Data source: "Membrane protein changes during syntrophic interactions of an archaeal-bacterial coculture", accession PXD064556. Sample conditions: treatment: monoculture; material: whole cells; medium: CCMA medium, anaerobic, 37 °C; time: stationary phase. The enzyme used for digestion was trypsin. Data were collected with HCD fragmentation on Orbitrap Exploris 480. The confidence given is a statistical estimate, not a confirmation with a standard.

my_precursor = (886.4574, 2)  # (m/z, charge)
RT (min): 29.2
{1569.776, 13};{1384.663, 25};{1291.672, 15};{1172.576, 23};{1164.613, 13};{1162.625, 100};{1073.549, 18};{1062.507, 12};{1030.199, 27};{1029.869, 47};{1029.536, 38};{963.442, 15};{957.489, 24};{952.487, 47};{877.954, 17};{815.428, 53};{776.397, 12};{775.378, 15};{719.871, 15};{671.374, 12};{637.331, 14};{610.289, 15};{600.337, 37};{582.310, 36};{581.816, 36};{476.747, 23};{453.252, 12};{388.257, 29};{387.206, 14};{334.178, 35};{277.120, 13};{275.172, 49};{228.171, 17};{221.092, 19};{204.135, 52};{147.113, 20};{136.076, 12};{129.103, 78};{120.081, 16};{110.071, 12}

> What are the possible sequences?
YGLFEPIHGSAPDIAGK (99%)

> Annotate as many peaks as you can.
y1	147.11
y2	204.14
y3	275.17
y4	388.26
y6	600.34
y7	671.37
y9	815.43
y10	952.49
y10^2+	476.75
y12	1162.63
y12^2+	581.82
y13	1291.67
y14^2+	719.87
b2	221.09
b3	334.18
b5	610.29
b8	957.49
b11	1172.58
b13	1384.66
y1-18	129.10
y13-18^2+	637.33
internal FE	277.12
imm(H)	110.07
imm(F)	120.08
imm(Y)	136.08

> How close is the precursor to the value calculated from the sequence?
m/z calculated: 886.4543. Resulting error: +3.5 ppm.